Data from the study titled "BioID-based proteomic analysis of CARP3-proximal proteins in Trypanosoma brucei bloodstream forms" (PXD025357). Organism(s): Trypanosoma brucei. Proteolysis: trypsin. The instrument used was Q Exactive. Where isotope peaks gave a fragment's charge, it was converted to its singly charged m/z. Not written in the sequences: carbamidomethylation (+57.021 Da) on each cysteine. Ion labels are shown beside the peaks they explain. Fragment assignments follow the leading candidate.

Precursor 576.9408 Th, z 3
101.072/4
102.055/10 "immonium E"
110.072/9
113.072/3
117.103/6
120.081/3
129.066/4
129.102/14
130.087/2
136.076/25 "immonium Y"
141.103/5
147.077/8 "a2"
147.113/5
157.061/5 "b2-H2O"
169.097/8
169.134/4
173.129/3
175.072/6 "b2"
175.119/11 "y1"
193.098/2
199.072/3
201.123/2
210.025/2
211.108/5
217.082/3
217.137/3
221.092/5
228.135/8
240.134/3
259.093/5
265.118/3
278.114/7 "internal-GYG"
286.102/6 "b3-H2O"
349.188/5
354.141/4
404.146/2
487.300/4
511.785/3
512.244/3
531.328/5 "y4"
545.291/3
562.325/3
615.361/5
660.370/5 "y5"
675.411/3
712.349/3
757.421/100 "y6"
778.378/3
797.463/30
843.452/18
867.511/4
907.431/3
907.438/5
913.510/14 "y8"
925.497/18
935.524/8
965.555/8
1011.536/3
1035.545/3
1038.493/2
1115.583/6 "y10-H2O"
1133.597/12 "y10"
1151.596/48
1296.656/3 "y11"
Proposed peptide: SSEEYGYGVPEEVKR
Conf.: 99%
Chemical formula: C75H113N19O28
Share of listed intensity explained: 42%
Bonds covered: 8 of 14
Stretches of unproven order: G6-Y7, G8-V9, E12-K14